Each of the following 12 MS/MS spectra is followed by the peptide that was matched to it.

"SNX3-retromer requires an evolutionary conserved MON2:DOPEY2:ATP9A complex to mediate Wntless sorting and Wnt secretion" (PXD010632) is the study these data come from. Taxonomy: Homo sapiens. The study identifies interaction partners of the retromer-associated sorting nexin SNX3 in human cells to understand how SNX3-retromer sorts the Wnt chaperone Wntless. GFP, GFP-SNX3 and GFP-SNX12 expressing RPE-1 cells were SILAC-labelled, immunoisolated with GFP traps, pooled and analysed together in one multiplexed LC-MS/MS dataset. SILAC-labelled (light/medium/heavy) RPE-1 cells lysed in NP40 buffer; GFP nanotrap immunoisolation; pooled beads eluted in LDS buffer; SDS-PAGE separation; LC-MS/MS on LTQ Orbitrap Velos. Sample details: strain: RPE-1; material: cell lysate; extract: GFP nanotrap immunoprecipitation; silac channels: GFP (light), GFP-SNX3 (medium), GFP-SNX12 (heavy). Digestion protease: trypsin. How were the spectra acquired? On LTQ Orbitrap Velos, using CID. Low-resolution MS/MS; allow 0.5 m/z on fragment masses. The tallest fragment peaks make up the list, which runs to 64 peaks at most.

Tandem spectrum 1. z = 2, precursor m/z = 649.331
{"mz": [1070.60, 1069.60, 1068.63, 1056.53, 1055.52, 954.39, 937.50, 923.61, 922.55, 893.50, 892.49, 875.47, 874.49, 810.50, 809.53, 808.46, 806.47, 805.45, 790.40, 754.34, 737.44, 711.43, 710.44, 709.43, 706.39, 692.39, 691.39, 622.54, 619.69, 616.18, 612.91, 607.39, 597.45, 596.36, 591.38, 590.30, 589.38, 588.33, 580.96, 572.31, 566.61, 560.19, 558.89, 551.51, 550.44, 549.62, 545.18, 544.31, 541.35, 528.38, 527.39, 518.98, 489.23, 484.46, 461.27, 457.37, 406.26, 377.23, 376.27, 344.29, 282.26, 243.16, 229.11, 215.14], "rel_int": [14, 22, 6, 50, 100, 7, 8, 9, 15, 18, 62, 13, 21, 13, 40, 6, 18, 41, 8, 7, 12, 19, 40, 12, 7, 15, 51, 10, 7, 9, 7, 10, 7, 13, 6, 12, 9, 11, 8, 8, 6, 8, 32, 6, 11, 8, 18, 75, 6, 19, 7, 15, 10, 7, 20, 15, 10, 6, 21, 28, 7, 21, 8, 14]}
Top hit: LEYSNFSIR[Label:13C(6)]Y
Posterior probability: 0.99
Other possibilities: none found
Protein: Acylphosphatase-2 (ACYP2, P14621)
Annotated peaks: 215.14 a2; 243.16 b2; 344.29 y2; 406.26 b3; 457.37 y3; 527.39 y4-NH3; 528.38 y8²⁺; 544.31 y4; 545.18 y4 iso1; 558.89 b9²⁺; 590.30 b5-NH3; 607.39 b5; 691.39 y5; 692.39 y5 iso1; 754.34 b6; 805.45 y6; 806.47 y6 iso1; 874.49 y7-H2O; 892.49 y7; 893.50 y7 iso1; 937.50 b8-NH3; 954.39 b8; 1055.52 y8; 1056.53 y8 iso1

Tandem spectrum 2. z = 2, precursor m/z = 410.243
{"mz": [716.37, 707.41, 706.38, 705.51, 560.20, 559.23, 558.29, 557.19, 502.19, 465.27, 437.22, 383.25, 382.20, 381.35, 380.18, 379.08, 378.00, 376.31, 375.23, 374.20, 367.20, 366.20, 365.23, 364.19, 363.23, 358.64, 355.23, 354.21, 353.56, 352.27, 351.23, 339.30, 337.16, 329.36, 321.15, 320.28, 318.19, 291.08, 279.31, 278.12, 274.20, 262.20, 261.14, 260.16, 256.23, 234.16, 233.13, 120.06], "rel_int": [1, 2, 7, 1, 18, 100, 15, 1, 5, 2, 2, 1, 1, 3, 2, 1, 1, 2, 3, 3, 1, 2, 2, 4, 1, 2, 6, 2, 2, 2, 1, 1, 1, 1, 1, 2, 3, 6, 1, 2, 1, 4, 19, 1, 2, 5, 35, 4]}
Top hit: LFGFVAR[Label:13C(6)15N(4)]
Posterior probability: 0.99
Other possibilities: none found
Protein: Tensin-1 (TNS1, Q9HBL0)
Annotated peaks: 120.06 F immonium; 233.13 a2; 261.14 b2; 318.19 b3; 355.23 y3; 437.22 a4; 502.19 y4; 559.23 y5; 560.20 y5 iso1; 706.38 y6; 707.41 y6 iso1

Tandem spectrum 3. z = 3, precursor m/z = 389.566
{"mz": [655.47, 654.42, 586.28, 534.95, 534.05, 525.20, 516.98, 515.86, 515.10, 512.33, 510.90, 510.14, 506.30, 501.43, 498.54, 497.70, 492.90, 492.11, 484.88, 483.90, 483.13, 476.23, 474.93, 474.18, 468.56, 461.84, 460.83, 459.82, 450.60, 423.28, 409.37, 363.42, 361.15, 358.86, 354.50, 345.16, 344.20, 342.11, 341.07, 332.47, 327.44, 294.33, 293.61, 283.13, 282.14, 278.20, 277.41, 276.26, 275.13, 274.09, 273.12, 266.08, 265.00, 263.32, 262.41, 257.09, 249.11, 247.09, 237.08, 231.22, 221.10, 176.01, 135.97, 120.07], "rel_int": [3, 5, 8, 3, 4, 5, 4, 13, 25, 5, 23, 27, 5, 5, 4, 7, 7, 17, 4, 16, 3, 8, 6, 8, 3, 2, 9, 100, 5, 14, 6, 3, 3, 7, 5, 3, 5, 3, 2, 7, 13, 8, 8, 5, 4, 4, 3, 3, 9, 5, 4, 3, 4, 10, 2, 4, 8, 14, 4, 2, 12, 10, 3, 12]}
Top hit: FTTYEIR[Label:13C(6)]VK[Label:2H(4)]
Posterior probability: 0.99
Other possibilities: none found
Protein: Sorting nexin-3 (SNX3, O60493)
Annotated peaks: 120.07 F immonium; 221.10 a2; 249.11 b2; 263.32 y4²⁺; 459.82 y7²⁺; 510.14 y8²⁺; 654.42 y5

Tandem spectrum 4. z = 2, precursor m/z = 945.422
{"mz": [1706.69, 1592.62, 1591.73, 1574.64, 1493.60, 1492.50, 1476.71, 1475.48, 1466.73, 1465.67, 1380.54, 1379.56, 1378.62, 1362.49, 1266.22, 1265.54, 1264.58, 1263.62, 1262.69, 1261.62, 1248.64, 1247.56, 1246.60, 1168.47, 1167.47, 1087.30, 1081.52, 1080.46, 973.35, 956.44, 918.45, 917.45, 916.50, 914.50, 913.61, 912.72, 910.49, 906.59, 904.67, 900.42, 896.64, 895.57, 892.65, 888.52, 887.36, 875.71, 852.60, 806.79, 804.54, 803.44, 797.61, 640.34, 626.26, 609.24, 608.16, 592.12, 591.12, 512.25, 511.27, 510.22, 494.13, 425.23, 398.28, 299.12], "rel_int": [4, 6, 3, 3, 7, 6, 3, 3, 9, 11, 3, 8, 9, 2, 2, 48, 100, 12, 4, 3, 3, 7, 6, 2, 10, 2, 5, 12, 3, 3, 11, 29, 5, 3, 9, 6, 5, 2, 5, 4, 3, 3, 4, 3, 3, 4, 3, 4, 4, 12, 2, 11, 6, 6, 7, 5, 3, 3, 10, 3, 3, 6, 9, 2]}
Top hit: NYM[Oxidation]SNPSYNYEIVNR[Label:13C(6)15N(4)]
Posterior probability: 0.99
Other possibilities: none found
Protein: Cytoplasmic dynein 1 heavy chain 1 (DYNC1H1, Q14204)
Annotated peaks: 299.12 y2; 398.28 y3; 425.23 b3; 494.13 b4-H2O; 511.27 y4; 608.16 b5-H2O; 626.26 b5; 640.34 y5; 803.44 y6; 804.54 y6 iso1; 806.79 y13²⁺; 900.42 y7-NH3; 917.45 y7; 918.45 y7 iso1; 956.44 b8-NH3; 973.35 b8; 1080.46 y8; 1081.52 y8 iso1; 1087.30 b9; 1167.47 y9; 1168.47 y9 iso1; 1246.60 y10-H2O; 1247.56 y10-NH3; 1248.64 y10-NH3 iso1; 1264.58 y10; 1265.54 y10 iso1; 1362.49 b11-NH3; 1378.62 y11; 1465.67 y12; 1466.73 y12 iso1; 1475.48 b12-NH3; 1492.50 b12; 1574.64 b13-NH3; 1591.73 b13

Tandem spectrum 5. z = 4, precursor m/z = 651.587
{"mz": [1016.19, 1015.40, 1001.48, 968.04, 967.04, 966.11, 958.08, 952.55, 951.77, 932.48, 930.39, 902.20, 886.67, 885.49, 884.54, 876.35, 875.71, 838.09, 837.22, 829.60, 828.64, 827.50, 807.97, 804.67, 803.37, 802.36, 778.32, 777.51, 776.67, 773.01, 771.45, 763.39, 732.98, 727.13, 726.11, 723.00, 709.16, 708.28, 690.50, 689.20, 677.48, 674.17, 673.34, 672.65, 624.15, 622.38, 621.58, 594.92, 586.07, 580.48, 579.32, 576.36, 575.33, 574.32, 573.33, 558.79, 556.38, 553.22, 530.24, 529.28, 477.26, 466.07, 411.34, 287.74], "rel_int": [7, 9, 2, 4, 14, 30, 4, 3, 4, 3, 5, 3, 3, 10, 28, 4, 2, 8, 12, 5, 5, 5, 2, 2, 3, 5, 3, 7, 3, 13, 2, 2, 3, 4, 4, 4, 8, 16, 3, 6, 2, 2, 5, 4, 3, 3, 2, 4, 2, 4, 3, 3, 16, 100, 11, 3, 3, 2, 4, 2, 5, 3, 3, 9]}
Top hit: C[Carbamidomethyl]LHMFLQEEAIDR[Label:13C(6)15N(4)]NYVPGK[Label:13C(6)15N(2)]VR[Label:13C(6)15N(4)]
Posterior probability: 0.99
Other possibilities: none found
Protein: Sorting nexin-12 (SNX12, Q9UMY4)
Annotated peaks: 287.74 y5²⁺; 477.26 y4; 574.32 y5; 575.33 y5 iso1; 689.20 b5; 708.28 y12²⁺; 773.01 y13²⁺; 802.36 b6; 803.37 b6 iso1; 837.22 y14²⁺; 884.54 b14²⁺; 930.39 b7; 932.48 y8-H2O; 958.08 y16²⁺; 966.11 b15²⁺; 1015.40 b16²⁺

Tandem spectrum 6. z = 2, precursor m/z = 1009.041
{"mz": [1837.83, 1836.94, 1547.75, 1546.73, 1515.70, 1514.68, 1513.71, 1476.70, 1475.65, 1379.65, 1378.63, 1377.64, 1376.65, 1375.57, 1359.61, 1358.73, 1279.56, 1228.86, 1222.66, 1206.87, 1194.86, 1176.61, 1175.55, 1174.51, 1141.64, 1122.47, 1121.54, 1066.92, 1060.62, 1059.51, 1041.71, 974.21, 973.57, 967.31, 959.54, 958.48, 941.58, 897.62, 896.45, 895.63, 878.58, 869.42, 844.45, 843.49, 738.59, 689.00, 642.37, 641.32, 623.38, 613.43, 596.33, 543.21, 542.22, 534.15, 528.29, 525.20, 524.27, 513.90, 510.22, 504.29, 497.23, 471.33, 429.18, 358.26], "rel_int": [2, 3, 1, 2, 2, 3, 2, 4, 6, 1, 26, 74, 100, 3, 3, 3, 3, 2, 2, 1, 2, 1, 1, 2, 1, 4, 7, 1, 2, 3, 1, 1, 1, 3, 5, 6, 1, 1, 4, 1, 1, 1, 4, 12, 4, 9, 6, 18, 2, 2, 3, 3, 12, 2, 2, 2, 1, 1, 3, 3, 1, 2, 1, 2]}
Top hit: DLELAVPGTYDPNQPIIR[Label:13C(6)]
Posterior probability: 0.99
Other possibilities: none found
Protein: Serine/threonine-protein kinase mTOR (MTOR, P42345)
Annotated peaks: 504.29 y4; 542.22 b5; 543.21 b5 iso1; 613.43 a6; 641.32 b6; 642.37 b6 iso1; 689.00 y12²⁺; 843.49 y7; 844.45 y7 iso1; 896.45 b9; 897.62 b9 iso1; 958.48 y8; 1059.51 b10; 1060.62 b10 iso1; 1121.54 y9; 1122.47 y9 iso1; 1174.51 b11; 1175.55 b11 iso1; 1279.56 y11; 1358.73 y12-H2O; 1376.65 y12; 1377.64 y12 iso1; 1475.65 y13; 1476.70 y13 iso1; 1513.71 b14; 1836.94 b17; 1837.83 b17 iso1

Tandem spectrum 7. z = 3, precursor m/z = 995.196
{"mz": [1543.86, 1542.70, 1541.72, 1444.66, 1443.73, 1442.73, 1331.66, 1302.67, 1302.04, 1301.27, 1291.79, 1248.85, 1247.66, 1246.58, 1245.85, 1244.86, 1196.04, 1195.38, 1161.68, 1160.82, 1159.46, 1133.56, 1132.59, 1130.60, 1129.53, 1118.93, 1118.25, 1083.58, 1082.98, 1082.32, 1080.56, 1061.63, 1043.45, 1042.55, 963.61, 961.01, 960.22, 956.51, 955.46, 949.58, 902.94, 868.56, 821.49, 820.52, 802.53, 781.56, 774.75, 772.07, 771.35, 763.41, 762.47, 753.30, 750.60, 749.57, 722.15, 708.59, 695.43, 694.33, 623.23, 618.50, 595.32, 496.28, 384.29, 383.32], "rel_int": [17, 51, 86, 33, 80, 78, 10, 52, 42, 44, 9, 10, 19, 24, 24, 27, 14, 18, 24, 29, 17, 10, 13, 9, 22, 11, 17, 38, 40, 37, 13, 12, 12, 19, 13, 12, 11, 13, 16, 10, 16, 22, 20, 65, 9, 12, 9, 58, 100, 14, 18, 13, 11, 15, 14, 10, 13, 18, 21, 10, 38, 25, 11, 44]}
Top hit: K[Label:13C(6)15N(2)]LISPAMAPGSAGGPVPGGNSSSSSSVVIPTR[Label:13C(6)15N(4)]
Posterior probability: 0.99
Other possibilities: none found
Protein: TBC1 domain family member 5 (TBC1D5, Q92609)
Annotated peaks: 383.32 y3; 384.29 y3 iso1; 496.28 y4; 595.32 y5; 618.50 b6; 694.33 y6 or y14²⁺; 722.15 b16²⁺; 771.35 y16²⁺; 781.56 y7; 820.52 b8; 821.49 b8 iso1; 868.56 y8; 955.46 y9; 1042.55 y10; 1043.45 y10 iso1; 1061.63 b11; 1082.98 y24²⁺; 1118.25 y25²⁺; 1129.53 y11; 1130.60 y11 iso1; 1132.59 b12; 1133.56 b12 iso1; 1195.38 b27²⁺; 1244.86 b28²⁺; 1246.58 b14; 1247.66 b14 iso1; 1301.27 b29²⁺; 1442.73 b16; 1443.73 b16 iso1; 1444.66 y15; 1541.72 y16; 1542.70 y16 iso1

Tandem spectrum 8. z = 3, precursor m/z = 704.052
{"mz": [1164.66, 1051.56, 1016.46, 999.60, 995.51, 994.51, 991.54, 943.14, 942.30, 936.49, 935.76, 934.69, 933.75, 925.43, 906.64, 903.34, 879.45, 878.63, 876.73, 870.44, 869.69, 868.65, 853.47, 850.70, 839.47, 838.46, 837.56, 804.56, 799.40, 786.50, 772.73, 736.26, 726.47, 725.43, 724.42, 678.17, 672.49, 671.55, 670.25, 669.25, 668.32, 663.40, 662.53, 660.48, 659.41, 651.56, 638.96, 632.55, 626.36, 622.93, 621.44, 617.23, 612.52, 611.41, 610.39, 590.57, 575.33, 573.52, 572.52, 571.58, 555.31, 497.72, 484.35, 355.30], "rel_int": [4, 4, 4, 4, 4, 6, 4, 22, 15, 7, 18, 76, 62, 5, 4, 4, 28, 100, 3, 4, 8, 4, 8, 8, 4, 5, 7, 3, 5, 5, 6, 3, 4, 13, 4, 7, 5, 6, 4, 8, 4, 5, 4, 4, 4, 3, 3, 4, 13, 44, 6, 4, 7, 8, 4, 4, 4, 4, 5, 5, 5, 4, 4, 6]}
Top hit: LIQPDHPQISQQVAASLEK[Label:13C(6)15N(2)]
Posterior probability: 0.90
Other possibilities: none found
Protein: Probable E3 ubiquitin-protein ligase HERC4 (HERC4, Q5GLZ8)
Annotated peaks: 355.30 b3; 484.35 y4; 555.31 y5; 622.93 y17-H2O³⁺; 626.36 y6; 725.43 y7; 726.47 y7 iso1; 853.47 y8; 869.69 y16-H2O²⁺; 878.63 y16²⁺; 933.75 y17-H2O²⁺; 942.30 y17²⁺

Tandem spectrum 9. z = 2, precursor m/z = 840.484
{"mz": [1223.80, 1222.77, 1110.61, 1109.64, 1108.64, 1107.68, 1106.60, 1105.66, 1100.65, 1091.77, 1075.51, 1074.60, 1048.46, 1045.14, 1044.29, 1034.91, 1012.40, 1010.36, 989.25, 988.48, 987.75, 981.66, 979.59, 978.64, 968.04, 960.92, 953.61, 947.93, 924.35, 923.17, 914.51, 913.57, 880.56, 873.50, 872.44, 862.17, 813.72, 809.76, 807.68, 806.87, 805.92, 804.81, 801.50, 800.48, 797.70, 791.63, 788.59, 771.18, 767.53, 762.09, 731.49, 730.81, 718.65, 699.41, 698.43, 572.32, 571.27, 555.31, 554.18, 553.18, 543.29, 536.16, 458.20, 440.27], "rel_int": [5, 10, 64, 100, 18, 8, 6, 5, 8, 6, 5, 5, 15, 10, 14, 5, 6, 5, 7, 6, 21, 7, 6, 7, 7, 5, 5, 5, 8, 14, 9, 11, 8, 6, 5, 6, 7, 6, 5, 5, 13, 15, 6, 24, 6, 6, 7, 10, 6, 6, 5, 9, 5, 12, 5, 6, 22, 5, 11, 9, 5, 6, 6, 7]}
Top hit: DLTQLPVITSNTIVR[Label:13C(6)15N(4)]
Posterior probability: 0.90
Other possibilities: none found
Protein: Protein transport protein Sec24B (SEC24B, O95487)
Annotated peaks: 440.27 b4-H2O; 458.20 b4; 543.29 a5; 553.18 b5-H2O; 554.18 b5-NH3; 571.27 b5; 572.32 b5 iso1; 699.41 y6; 767.53 b7; 800.48 y7; 801.50 y7 iso1; 880.56 b8; 913.57 y8; 953.61 a9; 981.66 b9; 1091.77 y10-H2O; 1109.64 y10; 1110.61 y10 iso1; 1222.77 y11; 1223.80 y11 iso1

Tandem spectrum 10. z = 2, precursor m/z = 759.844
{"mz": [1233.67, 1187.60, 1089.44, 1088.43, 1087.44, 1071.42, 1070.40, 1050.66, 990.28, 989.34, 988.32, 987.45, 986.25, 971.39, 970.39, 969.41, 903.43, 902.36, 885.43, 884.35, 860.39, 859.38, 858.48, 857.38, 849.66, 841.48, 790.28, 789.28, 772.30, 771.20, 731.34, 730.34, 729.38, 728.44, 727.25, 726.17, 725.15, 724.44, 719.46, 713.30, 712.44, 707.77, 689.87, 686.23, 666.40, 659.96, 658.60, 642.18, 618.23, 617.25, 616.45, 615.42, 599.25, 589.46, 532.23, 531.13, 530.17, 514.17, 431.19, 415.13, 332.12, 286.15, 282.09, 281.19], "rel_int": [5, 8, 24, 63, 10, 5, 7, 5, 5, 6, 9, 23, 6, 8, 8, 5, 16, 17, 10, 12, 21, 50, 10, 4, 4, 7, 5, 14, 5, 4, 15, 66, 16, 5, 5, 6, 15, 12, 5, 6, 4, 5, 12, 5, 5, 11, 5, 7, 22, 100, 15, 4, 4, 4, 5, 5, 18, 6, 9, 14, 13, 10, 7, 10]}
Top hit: SDEVTQEISDETR[Label:13C(6)15N(4)]
Posterior probability: 0.99
Other possibilities: none found
Protein: Mitogen-activated protein kinase kinase kinase kinase 5 (MAP4K5, Q9Y4K4)
Annotated peaks: 286.15 y2; 332.12 b3; 415.13 y3; 431.19 b4; 514.17 b5-H2O; 530.17 y4; 531.13 y4 iso1; 532.23 b5; 599.25 y5-H2O; 617.25 y5; 618.23 y5 iso1; 642.18 b6-H2O; 712.44 y6-H2O; 713.30 y6-NH3; 730.34 y6; 731.34 y6 iso1; 771.20 b7-H2O; 772.30 b7-NH3; 789.28 b7; 790.28 b7 iso1; 841.48 y7-H2O; 859.38 y7; 860.39 y7 iso1; 884.35 b8-H2O; 902.36 b8; 969.41 y8-H2O; 970.39 y8-NH3; 987.45 y8; 988.32 y8 iso1; 1070.40 y9-H2O; 1087.44 b10-NH3; 1088.43 y9; 1089.44 y9 iso1; 1187.60 y10

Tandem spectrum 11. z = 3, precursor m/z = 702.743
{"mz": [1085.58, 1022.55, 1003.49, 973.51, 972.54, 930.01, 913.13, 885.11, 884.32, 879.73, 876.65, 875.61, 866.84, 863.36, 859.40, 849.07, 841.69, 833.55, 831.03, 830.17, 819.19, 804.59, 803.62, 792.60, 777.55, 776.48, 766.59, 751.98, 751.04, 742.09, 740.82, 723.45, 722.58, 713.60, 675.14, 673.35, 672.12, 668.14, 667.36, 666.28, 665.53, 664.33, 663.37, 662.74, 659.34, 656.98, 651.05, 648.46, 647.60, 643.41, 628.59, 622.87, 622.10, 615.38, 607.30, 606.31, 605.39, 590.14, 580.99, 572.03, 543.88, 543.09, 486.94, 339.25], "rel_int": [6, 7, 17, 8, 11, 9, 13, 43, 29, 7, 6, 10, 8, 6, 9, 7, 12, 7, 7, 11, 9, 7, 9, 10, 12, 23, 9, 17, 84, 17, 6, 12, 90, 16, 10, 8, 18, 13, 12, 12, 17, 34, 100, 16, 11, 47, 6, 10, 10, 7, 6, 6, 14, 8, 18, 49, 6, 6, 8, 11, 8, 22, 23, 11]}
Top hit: R[Label:13C(6)15N(4)]PPALGWALLGTSLGPGLGPR[Label:13C(6)15N(4)]
Posterior probability: 0.99
Other possibilities: none found
Protein: Peroxisomal ATPase PEX6 (PEX6, Q13608)
Annotated peaks: 339.25 y3; 486.94 b9²⁺; 572.03 b11²⁺; 606.31 y6; 607.30 y6 iso1; 615.38 y13-H2O²⁺; 651.05 y14-H2O²⁺; 656.98 b13-H2O²⁺; 663.37 y7; 664.33 y7 iso1; 713.60 b14-H2O²⁺; 722.58 b14²⁺; 742.09 b15-H2O²⁺; 751.04 b15²⁺; 776.48 y8; 777.55 y8 iso1; 819.19 b17-H2O²⁺; 859.40 b8; 863.36 y9; 875.61 b18-H2O²⁺; 913.13 b19²⁺ or y19-H2O²⁺; 972.54 b9; 973.51 b9 iso1; 1085.58 b10

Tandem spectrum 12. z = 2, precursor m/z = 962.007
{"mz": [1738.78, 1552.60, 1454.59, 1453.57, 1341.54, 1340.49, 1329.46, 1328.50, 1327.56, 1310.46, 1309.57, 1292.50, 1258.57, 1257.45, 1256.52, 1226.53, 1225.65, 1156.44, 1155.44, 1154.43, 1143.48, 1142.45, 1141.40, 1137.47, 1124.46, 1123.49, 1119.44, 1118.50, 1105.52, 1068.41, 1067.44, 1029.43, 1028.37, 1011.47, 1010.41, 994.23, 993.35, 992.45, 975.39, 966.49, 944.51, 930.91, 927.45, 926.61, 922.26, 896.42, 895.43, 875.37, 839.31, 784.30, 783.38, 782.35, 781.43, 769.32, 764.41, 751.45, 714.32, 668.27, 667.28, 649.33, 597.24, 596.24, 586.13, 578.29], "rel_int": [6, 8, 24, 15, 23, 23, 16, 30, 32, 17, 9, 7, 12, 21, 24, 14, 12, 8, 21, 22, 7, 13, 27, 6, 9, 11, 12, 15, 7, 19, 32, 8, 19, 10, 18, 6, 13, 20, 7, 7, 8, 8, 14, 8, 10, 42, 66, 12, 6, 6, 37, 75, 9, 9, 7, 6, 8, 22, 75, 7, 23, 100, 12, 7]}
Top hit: SSPVVIDASTAIDAPSNLR[Label:13C(6)15N(4)]
Posterior probability: 0.99
Other possibilities: none found
Protein: Fibronectin (FN1, P02751)
Annotated peaks: 596.24 y5; 597.24 y5 iso1; 649.33 y6-H2O; 667.28 y6; 668.27 y6 iso1; 751.45 b8-H2O; 764.41 y7-H2O; 769.32 b8; 782.35 y7; 783.38 y7 iso1; 839.31 b9-NH3; 875.37 y17²⁺; 895.43 y8; 896.42 y8 iso1; 966.49 y9; 1010.41 b11-H2O; 1011.47 b11-H2O iso1; 1028.37 b11; 1029.43 b11 iso1; 1067.44 y10; 1068.41 y10 iso1; 1123.49 b12-H2O; 1124.46 b12-H2O iso1; 1137.47 y11-NH3; 1141.40 b12; 1142.45 b12 iso1; 1154.43 y11; 1225.65 y12; 1256.52 b13; 1257.45 b13 iso1; 1309.57 b14-H2O; 1327.56 b14; 1328.50 b14 iso1; 1340.49 y13; 1341.54 y13 iso1; 1453.57 y14; 1552.60 y15; 1738.78 b18